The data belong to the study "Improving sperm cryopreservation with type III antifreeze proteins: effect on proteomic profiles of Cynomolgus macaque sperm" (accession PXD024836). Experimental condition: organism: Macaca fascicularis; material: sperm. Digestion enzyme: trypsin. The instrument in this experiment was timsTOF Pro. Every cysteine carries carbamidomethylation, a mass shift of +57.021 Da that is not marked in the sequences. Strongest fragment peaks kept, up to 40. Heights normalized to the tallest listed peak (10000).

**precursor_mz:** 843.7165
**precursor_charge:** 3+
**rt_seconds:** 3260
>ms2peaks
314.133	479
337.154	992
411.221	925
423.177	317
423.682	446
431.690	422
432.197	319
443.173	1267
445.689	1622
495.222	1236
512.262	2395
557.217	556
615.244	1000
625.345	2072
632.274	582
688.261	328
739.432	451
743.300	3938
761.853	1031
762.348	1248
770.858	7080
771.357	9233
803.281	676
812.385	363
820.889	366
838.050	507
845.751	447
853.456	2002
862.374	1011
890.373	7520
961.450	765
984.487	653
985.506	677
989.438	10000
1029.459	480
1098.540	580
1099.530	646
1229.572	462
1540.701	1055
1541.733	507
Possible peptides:
  AHQYDQFVPSEENMDLLTTYK (99%)
PTMs: none | Monoisotopic mass: 2528.1530 Da | Error: -10.0 ppm | Bonds covered: 12 of 20 | Neutral mass: 2528.128 Da
Labelled peaks: 411.221 (y3) | 512.262 (y4) | 625.345 (y5) | 853.456 (y7) | 984.487 (y8) | 1098.540 (y9) | 1540.701 (y13) | 770.858 (y13 2+) | 1229.572 (y20 2+) | 337.154 (b3) | 615.244 (b5) | 743.300 (b6) | 890.373 (b7) | 445.689 (b7 2+) | 989.438 (b8) | 495.222 (b8 2+) | 761.853 (y13-H2O 2+) | 762.348 (y13-NH3 2+) | 862.374 (a7) | 838.050 (p-NH3 3+) | 314.133 (int(PSE)) | 443.173 (int(PSEE)) | 557.217 (int(PSEEN)) | 771.357 (y13 2+ M+1)